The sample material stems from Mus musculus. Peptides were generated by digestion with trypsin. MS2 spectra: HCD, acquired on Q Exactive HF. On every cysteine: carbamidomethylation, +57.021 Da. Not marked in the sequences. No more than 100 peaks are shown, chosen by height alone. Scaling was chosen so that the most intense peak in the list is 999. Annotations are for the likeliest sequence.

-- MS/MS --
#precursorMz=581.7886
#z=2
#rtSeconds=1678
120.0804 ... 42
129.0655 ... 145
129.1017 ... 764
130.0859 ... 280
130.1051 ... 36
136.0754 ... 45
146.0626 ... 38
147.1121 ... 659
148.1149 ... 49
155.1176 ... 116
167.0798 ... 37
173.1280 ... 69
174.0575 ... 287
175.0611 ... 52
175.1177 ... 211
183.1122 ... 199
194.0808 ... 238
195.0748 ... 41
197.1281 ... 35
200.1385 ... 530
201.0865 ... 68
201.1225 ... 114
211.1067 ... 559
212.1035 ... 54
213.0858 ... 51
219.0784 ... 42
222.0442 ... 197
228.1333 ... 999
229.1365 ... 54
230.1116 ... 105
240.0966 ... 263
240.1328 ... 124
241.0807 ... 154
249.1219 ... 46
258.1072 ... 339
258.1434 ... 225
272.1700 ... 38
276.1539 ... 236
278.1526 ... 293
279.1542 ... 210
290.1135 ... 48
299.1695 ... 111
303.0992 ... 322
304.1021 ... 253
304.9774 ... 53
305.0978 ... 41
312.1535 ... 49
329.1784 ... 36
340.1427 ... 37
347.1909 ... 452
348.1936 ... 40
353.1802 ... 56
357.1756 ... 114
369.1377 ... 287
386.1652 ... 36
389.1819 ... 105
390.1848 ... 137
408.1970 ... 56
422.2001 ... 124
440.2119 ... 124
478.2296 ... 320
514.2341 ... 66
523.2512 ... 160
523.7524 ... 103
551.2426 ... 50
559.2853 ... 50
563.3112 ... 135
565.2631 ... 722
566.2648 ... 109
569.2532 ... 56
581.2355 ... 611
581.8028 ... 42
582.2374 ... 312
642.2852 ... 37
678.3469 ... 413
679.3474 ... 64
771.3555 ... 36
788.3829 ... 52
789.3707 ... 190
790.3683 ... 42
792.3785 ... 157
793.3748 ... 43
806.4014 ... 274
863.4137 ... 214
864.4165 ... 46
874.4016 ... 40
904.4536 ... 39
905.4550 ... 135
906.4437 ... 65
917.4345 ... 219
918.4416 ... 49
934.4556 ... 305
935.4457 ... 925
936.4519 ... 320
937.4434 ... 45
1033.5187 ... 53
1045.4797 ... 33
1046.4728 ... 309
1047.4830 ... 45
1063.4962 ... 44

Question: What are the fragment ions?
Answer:
147.1121	y1
276.1539	y2
347.1909	y3
478.2296	y4
565.2631	y5
678.3469	y6
806.4014	y7
935.4457	y8
1063.4962	y9
228.1333	b2
357.1756	b3
129.1017	y1-H2O
130.0859	y1-NH3
258.1434	y2-H2O
789.3707	y7-NH3
917.4345	y8-H2O
1046.4728	y9-NH3
523.2512	y9-H2O^2+
211.1067	b2-NH3
200.1385	a2
329.1784	a3
173.1280	int(LS-CO)
183.1122	int(LS-H2O)
201.0865	int(AE)
201.1225	int(LS)
219.0784	int(SM)
230.1116	int(QE-CO)
240.0966	int(QE-H2O)
258.1072	int(QE)
290.1135	int(SMA)
386.1652	int(QEQ)
130.1051	y1-H2O 13C
148.1149	y1 13C
229.1365	b2 13C
348.1936	y3 13C
523.7524	y9-H2O^2+ 13C
566.2648	y5 13C
679.3474	y6 13C
790.3683	y7-NH3 13C
918.4416	y8-H2O 13C
936.4519	y8 13C
1047.4830	y9-NH3 13C

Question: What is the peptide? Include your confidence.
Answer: VQEQLSMAEK
Chance of being right: 99%

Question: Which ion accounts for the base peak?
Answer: m/z 228.1333 is labelled b2, which refers to the first 2 residues (VQ), charge 1+.

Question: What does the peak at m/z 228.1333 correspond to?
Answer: m/z 228.1333 is assigned as b2, that is, the first 2 residues (VQ), charge 1+.

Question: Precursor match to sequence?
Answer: With a calculated m/z of 581.7923, the error comes to -6.3 ppm.